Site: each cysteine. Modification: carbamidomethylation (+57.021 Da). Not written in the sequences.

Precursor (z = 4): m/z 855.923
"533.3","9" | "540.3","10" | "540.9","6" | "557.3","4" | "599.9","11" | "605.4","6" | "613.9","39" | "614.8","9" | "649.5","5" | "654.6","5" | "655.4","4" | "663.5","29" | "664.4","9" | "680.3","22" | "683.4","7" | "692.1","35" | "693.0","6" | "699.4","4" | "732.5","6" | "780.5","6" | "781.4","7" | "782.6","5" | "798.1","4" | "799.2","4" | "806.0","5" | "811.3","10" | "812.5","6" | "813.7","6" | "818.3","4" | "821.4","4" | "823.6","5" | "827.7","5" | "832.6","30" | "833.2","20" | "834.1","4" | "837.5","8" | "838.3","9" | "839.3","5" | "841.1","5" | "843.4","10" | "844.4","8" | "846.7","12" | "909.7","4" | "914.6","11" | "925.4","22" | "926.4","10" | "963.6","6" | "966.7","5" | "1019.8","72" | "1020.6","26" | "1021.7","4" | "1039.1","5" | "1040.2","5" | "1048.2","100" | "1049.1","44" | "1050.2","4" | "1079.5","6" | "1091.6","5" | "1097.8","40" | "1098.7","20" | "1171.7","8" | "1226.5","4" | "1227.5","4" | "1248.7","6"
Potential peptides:
1) M(+15.99)GEHNLLNPGFVGPLVNIHTGDTFYFPNFR isolated at M+1: highly likely
PTMs: oxidation on M1
Intensity explained: 60%
Precursor neutral mass: 3419.663 Da (M+1 peak)
Matched peaks: 533.3 = y4 | 540.3 = b10^2+ | 613.9 = b11^2+ | 663.5 = b12^2+ | 680.3 = y5 | 692.1 = b13^2+ | 811.3 = b7 | 812.5 = b7 iso1 | 832.6 = y22^3+ | 837.5 = b16-18^2+ | 843.4 = y6 | 846.7 = b16^2+ | 914.6 = y15^2+ | 925.4 = b8 | 926.4 = b8 iso1 | 1019.8 = y17^2+ | 1048.2 = y18^2+ | 1079.5 = b10 | 1091.6 = y8 | 1097.8 = y19^2+ | 1226.5 = b11

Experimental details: Experimental condition: run type: standard; material: synthetic tryptic peptide pool. Fragmentation was carried out by CID, with Orbitrap Fusion ETD as the instrument. MS2 resolution: low (0.5 m/z tolerance). The sample consists of synthetic peptides.